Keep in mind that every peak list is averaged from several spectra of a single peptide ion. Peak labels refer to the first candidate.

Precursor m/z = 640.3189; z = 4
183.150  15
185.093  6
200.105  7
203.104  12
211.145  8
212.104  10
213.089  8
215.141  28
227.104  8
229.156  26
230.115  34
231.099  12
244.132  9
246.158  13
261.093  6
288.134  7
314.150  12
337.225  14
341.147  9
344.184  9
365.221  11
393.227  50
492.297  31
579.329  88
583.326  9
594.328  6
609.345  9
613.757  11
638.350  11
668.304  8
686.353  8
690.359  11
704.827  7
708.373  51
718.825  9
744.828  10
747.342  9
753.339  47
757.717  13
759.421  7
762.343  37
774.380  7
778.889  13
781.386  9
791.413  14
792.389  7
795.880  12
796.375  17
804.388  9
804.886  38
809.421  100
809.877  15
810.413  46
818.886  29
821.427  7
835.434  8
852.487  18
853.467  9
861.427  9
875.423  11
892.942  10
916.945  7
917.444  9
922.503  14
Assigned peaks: 246.158 [y2 +AR], 393.227 [y3 +F], 492.297 [y4 +V], 579.329 [y5 +S], 708.373 [y6 +E], 809.421 [y7 +T], 922.503 [y8 +I], 778.889 [y14^2+], 835.434 [y15^2+ +L], 892.942 [y16^2+ +D], 288.134 [b2 +WT], 774.380 [b7], 690.359 [y6-H2O], 791.413 [y7-H2O], 792.389 [y7-NH3], 609.345 [y11-H2O^2+], 344.184 [internal-ITE], 810.413 [y7 13C]
Assignment: WTSQSALDLGEPLSLITESVFAR plus a potassium ion in place of a proton (+37.956 Da), site not determined, 0.99
Taxon: Escherichia coli

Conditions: The sample was obtained from Escherichia coli. Fragmentation: HCD.